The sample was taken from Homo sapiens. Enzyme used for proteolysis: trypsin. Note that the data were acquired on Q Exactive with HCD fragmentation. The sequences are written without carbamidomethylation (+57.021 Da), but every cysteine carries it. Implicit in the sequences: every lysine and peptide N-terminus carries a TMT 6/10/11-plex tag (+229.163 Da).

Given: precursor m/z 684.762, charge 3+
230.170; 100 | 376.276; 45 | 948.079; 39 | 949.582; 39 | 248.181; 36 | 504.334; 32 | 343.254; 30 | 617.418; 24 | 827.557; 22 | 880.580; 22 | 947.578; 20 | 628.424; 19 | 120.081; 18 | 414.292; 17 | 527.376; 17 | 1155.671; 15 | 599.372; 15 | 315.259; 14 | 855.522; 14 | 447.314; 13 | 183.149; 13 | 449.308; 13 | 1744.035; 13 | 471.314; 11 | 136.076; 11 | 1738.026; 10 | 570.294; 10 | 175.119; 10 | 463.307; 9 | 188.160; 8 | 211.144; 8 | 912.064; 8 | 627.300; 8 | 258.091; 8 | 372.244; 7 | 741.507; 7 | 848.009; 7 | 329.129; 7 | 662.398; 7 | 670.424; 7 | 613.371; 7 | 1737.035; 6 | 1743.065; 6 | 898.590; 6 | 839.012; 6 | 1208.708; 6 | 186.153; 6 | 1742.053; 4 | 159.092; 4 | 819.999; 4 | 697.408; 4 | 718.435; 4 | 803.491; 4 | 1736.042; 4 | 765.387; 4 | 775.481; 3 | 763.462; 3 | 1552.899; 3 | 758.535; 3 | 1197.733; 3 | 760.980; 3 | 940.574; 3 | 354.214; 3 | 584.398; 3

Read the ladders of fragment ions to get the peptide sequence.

Precursor at m/z 684.762 and 3+, hence neutral mass 2051.264 Da.

y ions in order from the C-terminus, measured from water plus a proton (19.018):
y1 376.276: +357.258 = K(+229.16)
y2 447.314: +71.038 = A
y3 504.334: +57.020 = G
y4 617.418: +113.084 = L/I
y6 827.557: +210.139 = perhaps L/I + P (order unknown)
y7 898.590: +71.033 = A
y9 1155.671: +257.081 = perhaps C(+57.02) + P (order unknown)
Beyond the last y ion, up to the whole peptide (MH+): 896.60 = residues not identified by this step

b series, read from the N-terminus, starting from a proton (1.007):
b1 343.254: +342.247 = L/I with the terminal +229.16
b2 414.292: +71.038 = A
b3 527.376: +113.084 = L/I
b4 628.424: +101.048 = T
b5 741.507: +113.083 = L/I

Across the two ladders, b 741.507 to the complement of y 1155.671: 156.10 = R

Reading, N- to C-terminus: LALTLR<gap 257.081>A<gap 210.139>LGAK (unresolved stretches are given as masses). Any L could be I.

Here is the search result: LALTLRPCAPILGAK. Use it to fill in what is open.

PC[Carbamidomethyl] accounts for the 257.081 gap (calc. 257.083).
PI accounts for the 210.139 gap (calc. 210.137).
Peptide mass: 2051.269 Da (calculated).

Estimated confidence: 99%
Matched peaks: internal-PI-CO at 183.149; internal-PI at 211.144; cleaved tag at 230.170; internal-PC at 258.091; a1 at 315.259; internal-PCA at 329.129; b1 at 343.254; y1 at 376.276; b2 at 414.292; y2 at 447.314; b6++ at 449.308; y3 at 504.334; b3 at 527.376; b9++ at 613.371; y4 at 617.418; b4 at 628.424; b11++ at 718.435; b5 at 741.507; y12++ at 763.462; b13++ at 803.491; y13++ at 819.999; y6 at 827.557; b14++ at 839.012; y14++ at 855.522; b6-NH3 at 880.580; y7 at 898.590; y9 at 1155.671; b9-NH3 at 1208.708